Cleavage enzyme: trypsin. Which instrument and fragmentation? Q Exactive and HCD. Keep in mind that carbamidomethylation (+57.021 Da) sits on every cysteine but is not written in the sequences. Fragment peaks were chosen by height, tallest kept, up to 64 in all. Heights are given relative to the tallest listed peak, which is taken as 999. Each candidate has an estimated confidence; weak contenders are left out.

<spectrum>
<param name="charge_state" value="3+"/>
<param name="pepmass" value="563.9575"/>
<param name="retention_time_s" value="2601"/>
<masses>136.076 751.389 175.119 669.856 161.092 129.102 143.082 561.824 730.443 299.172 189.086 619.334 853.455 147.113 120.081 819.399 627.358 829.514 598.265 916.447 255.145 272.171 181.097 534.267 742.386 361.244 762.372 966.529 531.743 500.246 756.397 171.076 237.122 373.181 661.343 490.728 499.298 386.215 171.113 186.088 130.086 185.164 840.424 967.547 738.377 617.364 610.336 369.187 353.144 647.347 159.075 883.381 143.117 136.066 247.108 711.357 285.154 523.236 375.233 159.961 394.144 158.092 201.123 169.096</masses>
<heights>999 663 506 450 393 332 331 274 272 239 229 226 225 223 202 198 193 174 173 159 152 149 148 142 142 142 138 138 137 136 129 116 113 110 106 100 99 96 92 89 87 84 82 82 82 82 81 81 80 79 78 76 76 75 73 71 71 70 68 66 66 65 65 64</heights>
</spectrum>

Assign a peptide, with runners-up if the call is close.
STYTDRLPEQINPR (0.99)

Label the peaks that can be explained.
136.076,Y immonium
158.092,y1-NH3
161.092,a2
171.076,b2-H2O
175.119,y1
189.086,b2
255.145,y2-NH3
272.171,y2
369.187,y3-NH3
373.181,int. TDR
386.215,y3
499.298,y4
561.824,y9^2+
610.336,y5-NH3
619.334,y10^2+
627.358,y5
661.343,y11-NH3^2+
669.856,y11^2+
738.377,y6-H2O
742.386,y12-H2O^2+
751.389,y12^2+
756.397,y6
819.399,b7-H2O
853.455,y7
916.447,b8-H2O
966.529,y8

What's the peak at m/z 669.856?
The peak at m/z 669.856 belongs to y11^2+, i.e. the last 11 residues (TDRLPEQINPR), charge 2+.

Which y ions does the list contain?
y1, y2, y3, y4, y5, y6, y7, y8, y9, y10, y11 and y12.